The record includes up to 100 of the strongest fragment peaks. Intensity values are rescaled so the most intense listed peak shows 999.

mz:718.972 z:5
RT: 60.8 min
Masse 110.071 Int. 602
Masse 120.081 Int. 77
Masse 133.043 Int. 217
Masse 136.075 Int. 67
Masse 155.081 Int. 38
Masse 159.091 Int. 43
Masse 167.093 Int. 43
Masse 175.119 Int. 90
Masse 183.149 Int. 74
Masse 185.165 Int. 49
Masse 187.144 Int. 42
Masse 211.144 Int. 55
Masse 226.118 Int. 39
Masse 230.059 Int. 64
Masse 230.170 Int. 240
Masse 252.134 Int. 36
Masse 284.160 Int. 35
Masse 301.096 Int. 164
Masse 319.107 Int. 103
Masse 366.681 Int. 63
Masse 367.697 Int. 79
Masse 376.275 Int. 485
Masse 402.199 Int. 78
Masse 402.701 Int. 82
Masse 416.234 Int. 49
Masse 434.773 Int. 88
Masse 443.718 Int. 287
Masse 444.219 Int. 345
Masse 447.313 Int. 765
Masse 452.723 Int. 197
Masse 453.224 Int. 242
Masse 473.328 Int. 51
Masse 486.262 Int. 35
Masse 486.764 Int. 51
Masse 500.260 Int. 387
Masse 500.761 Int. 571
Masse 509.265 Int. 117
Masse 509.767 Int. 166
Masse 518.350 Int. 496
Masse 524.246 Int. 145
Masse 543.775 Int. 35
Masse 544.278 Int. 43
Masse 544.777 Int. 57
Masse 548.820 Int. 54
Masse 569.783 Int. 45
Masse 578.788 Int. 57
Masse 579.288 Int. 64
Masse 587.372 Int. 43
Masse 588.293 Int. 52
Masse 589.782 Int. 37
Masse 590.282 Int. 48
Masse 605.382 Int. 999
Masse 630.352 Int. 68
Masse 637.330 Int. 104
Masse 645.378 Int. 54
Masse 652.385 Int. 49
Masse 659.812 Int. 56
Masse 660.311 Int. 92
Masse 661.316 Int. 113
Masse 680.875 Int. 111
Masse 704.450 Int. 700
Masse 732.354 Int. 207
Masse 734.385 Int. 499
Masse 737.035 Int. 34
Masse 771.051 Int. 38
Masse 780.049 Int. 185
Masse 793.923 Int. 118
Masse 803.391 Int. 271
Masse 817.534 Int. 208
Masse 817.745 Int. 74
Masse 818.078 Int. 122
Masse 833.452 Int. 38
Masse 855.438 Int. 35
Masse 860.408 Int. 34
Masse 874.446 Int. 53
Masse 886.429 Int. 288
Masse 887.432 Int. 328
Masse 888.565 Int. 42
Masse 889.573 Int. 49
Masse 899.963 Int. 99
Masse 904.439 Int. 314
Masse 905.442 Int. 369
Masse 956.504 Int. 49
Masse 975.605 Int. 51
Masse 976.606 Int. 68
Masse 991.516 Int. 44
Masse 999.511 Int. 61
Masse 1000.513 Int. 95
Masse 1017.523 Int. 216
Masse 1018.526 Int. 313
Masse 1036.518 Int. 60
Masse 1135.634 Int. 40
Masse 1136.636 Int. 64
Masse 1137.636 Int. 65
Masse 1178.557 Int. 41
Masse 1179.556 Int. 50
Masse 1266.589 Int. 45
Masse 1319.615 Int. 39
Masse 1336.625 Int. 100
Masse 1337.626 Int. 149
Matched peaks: 110.071 immonium H, 734.385 y6, 230.170 cleaved tag, 133.043 immonium C(cam), 780.049 b16^3, 524.246 y4, 818.078 b17^3 M+1, 793.923 b10^2, 680.875 b8^2, 637.330 y5, 899.963 b12^2, 175.119 y1, 434.773 b4^2, 367.697 y6^2, 120.081 immonium F, 817.745 b17^3, 630.352 b7^2, 136.075 immonium Y, 1036.518 b14^2, 548.820 b6^2, 874.446 b19^3, 956.504 b13^2, 833.452 y7, 855.438 b18^3, 737.035 b15^3
Rank 1: (tmt)-HGSK(tmt)PMYTPEPDIC(cam)HELLGHVPLFSDR, 99%
Mods: a TMT 6/10/11-plex tag on the N-terminus, a TMT 6/10/11-plex tag on K4 and carbamidomethylation on C14
Calculated mass: 3589.8216 Da
Explained intensity: 23%
Bonds covered: 18 of 26
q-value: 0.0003
Protein's organism: Mus musculus
Observed mass: 3589.824 Da
Order not shown by the fragments: H1-K4, P5-M6, P9-E10, P11-D12, F24-D26

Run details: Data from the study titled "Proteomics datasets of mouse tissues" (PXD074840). In terms of species, the sample is from Mus musculus. Recorded for this sample: strain: C57BL/6N; sex: male and female mixed in TMT set. Enzymatic digestion was performed using trypsin. Precursors were fragmented using HCD; instrument: Orbitrap Exploris 240.